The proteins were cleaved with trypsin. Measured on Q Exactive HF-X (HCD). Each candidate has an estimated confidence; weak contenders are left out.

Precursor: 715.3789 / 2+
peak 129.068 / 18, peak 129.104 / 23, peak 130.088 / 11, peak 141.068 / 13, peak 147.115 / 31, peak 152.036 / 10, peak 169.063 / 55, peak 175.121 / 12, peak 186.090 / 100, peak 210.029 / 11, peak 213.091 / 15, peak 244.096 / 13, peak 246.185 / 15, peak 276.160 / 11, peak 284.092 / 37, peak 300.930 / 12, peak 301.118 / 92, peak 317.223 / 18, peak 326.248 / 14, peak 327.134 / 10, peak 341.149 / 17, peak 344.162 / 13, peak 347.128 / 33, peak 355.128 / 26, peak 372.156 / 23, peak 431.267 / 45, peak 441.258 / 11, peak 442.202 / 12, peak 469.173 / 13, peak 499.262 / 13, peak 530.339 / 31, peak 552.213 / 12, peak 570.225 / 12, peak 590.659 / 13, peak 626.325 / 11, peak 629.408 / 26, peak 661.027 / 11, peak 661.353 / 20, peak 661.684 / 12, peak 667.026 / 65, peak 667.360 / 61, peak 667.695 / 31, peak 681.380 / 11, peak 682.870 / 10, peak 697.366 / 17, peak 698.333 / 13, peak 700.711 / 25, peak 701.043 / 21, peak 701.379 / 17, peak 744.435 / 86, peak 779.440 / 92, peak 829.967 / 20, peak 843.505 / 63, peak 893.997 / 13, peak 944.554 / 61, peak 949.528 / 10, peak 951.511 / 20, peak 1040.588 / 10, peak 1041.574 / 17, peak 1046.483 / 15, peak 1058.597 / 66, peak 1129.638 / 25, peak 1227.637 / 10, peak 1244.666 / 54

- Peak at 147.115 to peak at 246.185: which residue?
  The gap amounts to 99.070; the matching residue is valine (V) at residue mass 99.068.

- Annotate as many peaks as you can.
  {"147.115": "y1", "246.185": "y2", "317.223": "y3", "431.267": "y4", "530.339": "y5", "629.408": "y6", "744.435": "y7", "843.505": "y8", "944.554": "y9", "1058.597": "y10", "1129.638": "y11", "1244.666": "y12", "186.090": "b2", "301.118": "b3", "372.156": "b4", "129.104": "y1-H2O", "130.088": "y1-NH3", "1040.588": "y10-H2O", "1041.574": "y10-NH3", "1227.637": "y12-NH3", "169.063": "b2-NH3", "284.092": "b3-NH3", "355.128": "b4-NH3", "469.173": "b5-NH3", "570.225": "b6-NH3", "344.162": "a4", "244.096": "internal QD"}

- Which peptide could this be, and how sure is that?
  GQDANTVDVVNAVK, very high

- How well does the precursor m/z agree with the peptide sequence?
  Error in ppm: +15.6 (calculated m/z 715.3677).

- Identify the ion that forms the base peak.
  Ion: b2. m/z: 186.090. Corresponds to the first 2 residues (GQ), charge 1+.

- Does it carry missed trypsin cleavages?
  Zero.

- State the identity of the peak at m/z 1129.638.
  m/z 1129.638 is due to y11, that is, the last 11 residues (ANTVDVVNAVK), charge 1+.